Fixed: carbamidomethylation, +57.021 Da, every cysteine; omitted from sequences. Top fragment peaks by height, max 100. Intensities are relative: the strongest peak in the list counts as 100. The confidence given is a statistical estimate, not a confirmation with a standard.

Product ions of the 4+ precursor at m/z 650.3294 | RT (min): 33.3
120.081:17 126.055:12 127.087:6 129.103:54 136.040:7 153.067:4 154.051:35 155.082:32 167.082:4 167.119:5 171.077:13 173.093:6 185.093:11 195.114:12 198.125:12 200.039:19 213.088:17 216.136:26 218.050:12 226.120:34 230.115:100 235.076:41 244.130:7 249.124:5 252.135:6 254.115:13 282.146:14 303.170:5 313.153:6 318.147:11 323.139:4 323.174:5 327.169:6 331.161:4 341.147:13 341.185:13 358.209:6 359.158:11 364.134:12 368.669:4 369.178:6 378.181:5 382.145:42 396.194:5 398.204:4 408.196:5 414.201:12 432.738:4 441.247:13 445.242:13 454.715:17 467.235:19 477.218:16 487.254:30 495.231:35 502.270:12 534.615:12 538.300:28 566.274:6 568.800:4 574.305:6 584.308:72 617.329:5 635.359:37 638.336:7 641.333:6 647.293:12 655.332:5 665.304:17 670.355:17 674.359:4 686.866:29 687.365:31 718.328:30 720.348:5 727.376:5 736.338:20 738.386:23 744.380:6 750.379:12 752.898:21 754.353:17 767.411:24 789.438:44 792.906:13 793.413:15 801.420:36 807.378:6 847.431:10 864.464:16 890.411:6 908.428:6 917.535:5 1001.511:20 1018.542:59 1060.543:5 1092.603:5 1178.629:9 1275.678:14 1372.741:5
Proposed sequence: SM(+15.99)FLSTAATAPPSSSKPGPPPQSKPN
Est. probability: 99%
Mods: oxidation on M2
Formula: C113H180N30O38S
Theoretical neutral mass: 2597.2796 Da
Neutral mass: 2597.288 Da
Order not fixed by the main ion series: S1-M2, S5-A7, A8-A10, P12-S14, S15-K16, P17-G18, P21-Q22, P25-N26
Ion assignments:
230.115  y2
358.209  y3
445.242  y4
670.355  y6
767.411  y7
864.464  y8
432.738  y8²⁺
1018.542  y10
617.329  y12²⁺
752.898  y15²⁺
502.270  y15³⁺
801.420  y16²⁺
534.615  y16³⁺
235.076  b2
382.145  b3
495.231  b4
754.353  b7
213.088  y2-NH3
341.185  y3-NH3
327.169  y6-NH3²⁺
750.379  y7-NH3
847.431  y8-NH3
1001.511  y10-NH3
744.380  y15-NH3²⁺
792.906  y16-NH3²⁺
171.077  b2-CH4SO
318.147  b3-CH4SO
364.134  b3-H2O
477.218  b4-H2O
665.304  b6-H2O
736.338  b7-H2O
807.378  b8-H2O
908.428  b9-H2O
467.235  a4
127.087  internal-PG-CO
155.082  internal-PG
167.082  internal-PS-H2O
167.119  internal-PP-CO
173.093  internal-TA
185.093  internal-PS
195.114  internal-PP
198.125  internal-PQ-CO
216.136  internal-SK
226.120  internal-PQ
244.130  internal-TAA
252.135  internal-PGP
282.146  internal-PPS
303.170  internal-SSK
313.153  internal-PQS
323.174  internal-PPQ
331.161  internal-STAA
359.158  internal-PSSS
369.178  internal-PPSS
408.196  internal-M(+15.99)FL
441.247  internal-PQSK
487.254  internal-PSSSK
538.300  internal-PPQSK
574.305  internal-PGPPPQ
584.308  internal-PPSSSK
635.359  internal-PPPQSK
120.081  Imm-F
793.413  y16-NH3²⁺+i

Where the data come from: Source organism: Homo sapiens. Fragmentation type: HCD.